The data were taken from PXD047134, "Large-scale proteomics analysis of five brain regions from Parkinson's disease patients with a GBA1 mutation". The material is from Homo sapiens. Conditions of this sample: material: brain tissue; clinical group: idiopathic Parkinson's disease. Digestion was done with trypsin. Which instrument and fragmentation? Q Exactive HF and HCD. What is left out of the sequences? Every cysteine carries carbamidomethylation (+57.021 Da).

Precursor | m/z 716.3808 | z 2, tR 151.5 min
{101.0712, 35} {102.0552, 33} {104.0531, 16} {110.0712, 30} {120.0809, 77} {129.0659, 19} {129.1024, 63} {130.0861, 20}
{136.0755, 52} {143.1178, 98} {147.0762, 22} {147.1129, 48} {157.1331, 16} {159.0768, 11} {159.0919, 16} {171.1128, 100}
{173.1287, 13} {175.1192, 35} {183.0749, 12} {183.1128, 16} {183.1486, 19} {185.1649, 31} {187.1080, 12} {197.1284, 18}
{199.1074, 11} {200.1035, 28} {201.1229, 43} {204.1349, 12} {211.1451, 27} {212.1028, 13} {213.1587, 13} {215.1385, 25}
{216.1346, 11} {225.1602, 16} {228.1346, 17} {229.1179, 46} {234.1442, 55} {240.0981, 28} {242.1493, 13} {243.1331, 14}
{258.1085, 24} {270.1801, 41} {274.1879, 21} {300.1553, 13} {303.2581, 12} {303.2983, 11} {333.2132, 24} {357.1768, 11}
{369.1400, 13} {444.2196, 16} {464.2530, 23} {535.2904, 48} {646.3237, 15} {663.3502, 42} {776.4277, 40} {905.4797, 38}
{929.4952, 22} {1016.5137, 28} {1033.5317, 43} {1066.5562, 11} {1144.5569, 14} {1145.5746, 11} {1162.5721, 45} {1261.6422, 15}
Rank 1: GIVEQEIQAMVSK
Conf.: very high
Competing matches: none close
Modified residues: none; Molecular formula: C61H106N16O21S; Calculated monoisotopic mass: 1430.7439 Da; Precursor error: +2.2 ppm; Intensity explained: 67%; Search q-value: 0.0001; Protein's organism: Homo sapiens; Measured neutral mass: 1430.747 Da
Peak assignments:
- y1, 147.1129
- y2, 234.1442
- y3, 333.2132
- y4, 464.2530
- y5, 535.2904
- y6, 663.3502
- y7, 776.4277
- y8, 905.4797
- y9, 1033.5317
- y10, 1162.5721
- y11, 1261.6422
- b2, 171.1128
- b3, 270.1801
- y1-H2O, 129.1024
- y1-NH3, 130.0861
- y2-H2O, 216.1346
- y6-NH3, 646.3237
- y9-NH3, 1016.5137
- y10-H2O, 1144.5569
- a2, 143.1178
- IV-CO internal, 185.1649
- VS internal, 187.1080
- QA internal, 200.1035
- VE-CO internal, 201.1229
- IV internal, 213.1587
- EI-CO internal, 215.1385
- VE internal, 229.1179
- EQ-H2O internal, 240.0981
- IQ internal, 242.1493
- EI internal, 243.1331
- EQ internal, 258.1085
- VEQ internal, 357.1768
- Imm-Q, 101.0712
- Imm-E, 102.0552
- Imm-M, 104.0531